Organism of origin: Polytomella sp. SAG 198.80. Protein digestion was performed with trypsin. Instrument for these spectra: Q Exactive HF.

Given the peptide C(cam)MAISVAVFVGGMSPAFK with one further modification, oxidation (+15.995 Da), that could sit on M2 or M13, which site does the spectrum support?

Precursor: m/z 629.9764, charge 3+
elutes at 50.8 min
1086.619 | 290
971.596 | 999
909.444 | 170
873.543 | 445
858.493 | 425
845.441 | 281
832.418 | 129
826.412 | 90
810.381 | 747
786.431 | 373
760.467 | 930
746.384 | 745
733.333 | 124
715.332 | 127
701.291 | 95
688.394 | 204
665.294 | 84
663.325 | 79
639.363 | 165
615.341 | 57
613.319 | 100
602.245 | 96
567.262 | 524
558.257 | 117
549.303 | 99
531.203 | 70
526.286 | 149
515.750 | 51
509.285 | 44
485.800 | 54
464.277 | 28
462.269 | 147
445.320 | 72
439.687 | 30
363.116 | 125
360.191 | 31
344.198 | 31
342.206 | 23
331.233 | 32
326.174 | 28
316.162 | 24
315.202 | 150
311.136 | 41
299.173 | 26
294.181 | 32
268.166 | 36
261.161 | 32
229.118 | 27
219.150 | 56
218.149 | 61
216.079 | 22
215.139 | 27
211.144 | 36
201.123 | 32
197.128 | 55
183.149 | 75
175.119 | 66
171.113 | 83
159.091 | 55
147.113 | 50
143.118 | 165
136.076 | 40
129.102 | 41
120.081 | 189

Judged by b3 at 363.116, y8 at 810.381 and y9 at 909.444, the fit is to M13 and not to M2. M13 carries the modification: C(cam)MAISVAVFVGGM(ox)SPAFK.

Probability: 99%
Ion assignments: 147.113: y1, 294.181: y2, 462.269: y4, 549.303: y5, 810.381: y8, 909.444: y9, 363.116: b3, 733.333: b7, 129.102: y1-18, 746.384: y8-64, 715.332: b7-18, 120.081: Imm-F